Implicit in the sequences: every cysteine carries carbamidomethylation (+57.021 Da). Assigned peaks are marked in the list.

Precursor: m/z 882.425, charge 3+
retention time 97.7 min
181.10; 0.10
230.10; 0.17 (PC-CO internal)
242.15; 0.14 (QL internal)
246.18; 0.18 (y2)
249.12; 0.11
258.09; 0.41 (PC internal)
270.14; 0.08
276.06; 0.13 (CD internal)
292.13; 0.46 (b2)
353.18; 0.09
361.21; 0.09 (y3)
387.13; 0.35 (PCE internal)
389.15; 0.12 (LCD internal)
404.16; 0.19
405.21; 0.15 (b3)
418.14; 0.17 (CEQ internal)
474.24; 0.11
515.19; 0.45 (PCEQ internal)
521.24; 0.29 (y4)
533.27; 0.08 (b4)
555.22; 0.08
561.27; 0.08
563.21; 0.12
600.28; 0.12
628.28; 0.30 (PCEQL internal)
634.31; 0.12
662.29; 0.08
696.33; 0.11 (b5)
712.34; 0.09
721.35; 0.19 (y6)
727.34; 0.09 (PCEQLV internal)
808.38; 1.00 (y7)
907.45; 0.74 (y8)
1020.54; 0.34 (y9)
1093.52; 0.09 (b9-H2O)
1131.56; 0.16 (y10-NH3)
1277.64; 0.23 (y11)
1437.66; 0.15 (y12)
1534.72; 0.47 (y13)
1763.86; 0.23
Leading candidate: YQLQYNTSIPCEQLVSSLCDVK
Certainty: confident
Matched intensity: 82%
Bond coverage: 14 of 21
From protein: Proteasome subunit alpha type (g.11720, A0A1B6GUW9)
Position in protein: 97-118

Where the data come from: Sample details: organism: Cuerna striata; material: spermatostyles (pooled from several males); extract: SDS-PAGE gel slice, in-gel tryptic digest; fraction: gel slice 4. For digestion, trypsin was used. Spectra were acquired on Orbitrap Fusion Lumos.